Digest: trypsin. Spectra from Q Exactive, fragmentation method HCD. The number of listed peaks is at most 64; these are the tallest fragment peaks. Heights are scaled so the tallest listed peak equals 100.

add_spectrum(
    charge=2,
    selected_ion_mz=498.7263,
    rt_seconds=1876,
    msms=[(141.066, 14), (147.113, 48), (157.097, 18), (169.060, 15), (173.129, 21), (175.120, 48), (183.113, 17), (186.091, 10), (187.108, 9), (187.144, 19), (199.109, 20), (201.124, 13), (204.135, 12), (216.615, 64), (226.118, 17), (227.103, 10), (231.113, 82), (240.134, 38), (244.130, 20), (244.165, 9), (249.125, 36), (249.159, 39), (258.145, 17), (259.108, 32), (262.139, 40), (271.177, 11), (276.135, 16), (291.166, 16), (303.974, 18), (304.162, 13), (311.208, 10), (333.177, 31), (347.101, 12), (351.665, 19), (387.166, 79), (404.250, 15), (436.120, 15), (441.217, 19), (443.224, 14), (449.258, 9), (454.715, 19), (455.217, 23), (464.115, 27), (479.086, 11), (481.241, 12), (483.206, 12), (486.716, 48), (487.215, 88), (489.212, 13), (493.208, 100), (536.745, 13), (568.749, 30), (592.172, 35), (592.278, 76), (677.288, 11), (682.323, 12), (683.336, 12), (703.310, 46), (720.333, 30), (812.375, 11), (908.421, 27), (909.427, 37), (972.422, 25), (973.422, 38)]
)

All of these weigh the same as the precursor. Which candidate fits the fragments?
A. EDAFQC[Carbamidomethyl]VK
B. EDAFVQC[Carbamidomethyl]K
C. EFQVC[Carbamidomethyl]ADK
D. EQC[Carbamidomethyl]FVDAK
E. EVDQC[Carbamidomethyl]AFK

EFQVC[Carbamidomethyl]ADK, candidate C.

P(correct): 0.99
Peak identities:
147.113 y1
244.130 y2-H2O
249.125 a2
259.108 b2-H2O
262.139 y2
333.177 y3
347.101 internal-C[Carbamidomethyl]AD
351.665 y6-H2O 2+
387.166 b3-H2O
487.215 b4-NH3
493.208 y4
592.278 y5
703.310 y6-NH3
720.333 y6